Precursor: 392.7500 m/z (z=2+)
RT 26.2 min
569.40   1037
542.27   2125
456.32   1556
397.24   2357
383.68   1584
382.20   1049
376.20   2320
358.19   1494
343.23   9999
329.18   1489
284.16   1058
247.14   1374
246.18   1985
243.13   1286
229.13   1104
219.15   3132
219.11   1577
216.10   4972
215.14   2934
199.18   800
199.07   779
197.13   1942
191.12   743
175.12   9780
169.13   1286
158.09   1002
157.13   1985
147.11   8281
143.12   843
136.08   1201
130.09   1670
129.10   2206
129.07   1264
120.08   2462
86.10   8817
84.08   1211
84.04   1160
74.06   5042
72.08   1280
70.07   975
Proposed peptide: TNLIPVK
ID confidence: firm, 99%
Chemical formula: C36H65N9O10
Calculated mass: 783.4854 Da
From protein: non-specific serine/threonine protein kinase (PSYICH_LOCUS4557, A0A9P0CR31)
Location: 4941-4947
Precursor neutral mass: 783.485 Da
Peak assignments:
ion	m/z
immonium P	70.07
immonium V	72.08
a1	74.06
immonium K-NH3	84.08
immonium L/I	86.10
y1-H2O	129.10
y1-NH3	130.09
y1	147.11
internal-PV-CO	169.13
internal-PV	197.13
b2-NH3	199.07
b2	216.10
y2	246.18
b3	329.18
y3	343.23
y4	456.32
y5	569.40

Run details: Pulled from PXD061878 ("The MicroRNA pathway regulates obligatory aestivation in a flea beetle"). Species of origin: Psylliodes chrysocephalus. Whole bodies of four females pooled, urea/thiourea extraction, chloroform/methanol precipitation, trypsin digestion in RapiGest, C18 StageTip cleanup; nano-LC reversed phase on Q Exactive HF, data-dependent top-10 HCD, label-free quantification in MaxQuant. Digestion protease: trypsin. Fragmentation was carried out by HCD.